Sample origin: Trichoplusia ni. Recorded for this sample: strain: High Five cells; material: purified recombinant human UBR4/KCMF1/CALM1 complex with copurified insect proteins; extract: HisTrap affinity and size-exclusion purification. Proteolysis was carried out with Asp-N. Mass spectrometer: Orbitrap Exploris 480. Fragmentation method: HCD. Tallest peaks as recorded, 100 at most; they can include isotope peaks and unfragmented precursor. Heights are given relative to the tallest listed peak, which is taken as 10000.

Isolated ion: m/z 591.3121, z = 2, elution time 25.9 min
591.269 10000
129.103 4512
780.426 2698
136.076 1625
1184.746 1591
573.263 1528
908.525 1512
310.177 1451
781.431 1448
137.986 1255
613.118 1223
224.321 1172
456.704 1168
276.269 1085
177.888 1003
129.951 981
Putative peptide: DSAKVNSAVYK
Est. probability: 90%
Next best: none in contention
Modifications: none
Backbone bonds with an ion: 3 of 10
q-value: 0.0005
Protein match: T-complex protein 1 subunit delta (LOC113497142, A0A7E5VVN0)
Residues: 8-18
Organism: Trichoplusia ni
Measured neutral mass: 1180.610 Da
Residues the ladder does not order: D1-A3, V5-V9, Y10-K11
Explained peaks: y2 at 310.177, y7 at 780.426, y8 at 908.525, y1-H2O at 129.103, immonium Y at 136.076, y7 isotope at 781.431